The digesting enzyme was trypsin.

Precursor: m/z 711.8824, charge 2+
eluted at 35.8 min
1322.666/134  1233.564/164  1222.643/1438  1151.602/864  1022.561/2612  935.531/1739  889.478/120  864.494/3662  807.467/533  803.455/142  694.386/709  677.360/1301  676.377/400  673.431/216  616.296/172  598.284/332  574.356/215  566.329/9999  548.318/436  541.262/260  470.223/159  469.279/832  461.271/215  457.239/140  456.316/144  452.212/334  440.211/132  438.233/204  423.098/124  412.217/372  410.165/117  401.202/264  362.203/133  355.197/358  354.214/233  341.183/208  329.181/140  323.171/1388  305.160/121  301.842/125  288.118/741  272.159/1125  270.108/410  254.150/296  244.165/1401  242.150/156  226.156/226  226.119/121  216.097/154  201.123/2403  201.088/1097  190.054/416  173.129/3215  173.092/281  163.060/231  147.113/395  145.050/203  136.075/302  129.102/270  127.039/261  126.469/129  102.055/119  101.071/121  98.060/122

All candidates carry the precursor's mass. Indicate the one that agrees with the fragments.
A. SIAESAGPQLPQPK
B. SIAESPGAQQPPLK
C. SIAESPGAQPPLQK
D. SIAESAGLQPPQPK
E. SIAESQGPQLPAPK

SIAESAGLQPPQPK (D). Matched b and y ions: 13 for A, 8 for B, 8 for C, 15 for D and 11 for E.

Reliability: almost certain, 99%
Marked peaks: {"y1": 147.11, "y2": 244.17, "y4": 469.28, "y5": 566.33, "y6": 694.39, "y7": 807.47, "y8": 864.49, "y9": 935.53, "y10": 1022.56, "y11": 1151.60, "y12": 1222.64, "b2": 201.12, "b3": 272.16, "b4": 401.20, "b7": 616.30, "y1-H2O": 129.10, "y2-H2O": 226.16, "y3-H2O": 354.21, "y3-NH3": 355.20, "y6-NH3": 677.36, "b3-H2O": 254.15, "b5-H2O": 470.22, "b6-H2O": 541.26, "b7-H2O": 598.28, "a2": 173.13, "internal-AE-CO": 173.09, "internal-AE": 201.09, "internal-SAG": 216.10, "internal-QP": 226.12, "internal-LQ": 242.15, "internal-AES-H2O": 270.11, "internal-AES": 288.12, "internal-QPP": 323.17, "internal-SAGL": 329.18, "imm(Q)": 101.07, "imm(E)": 102.06}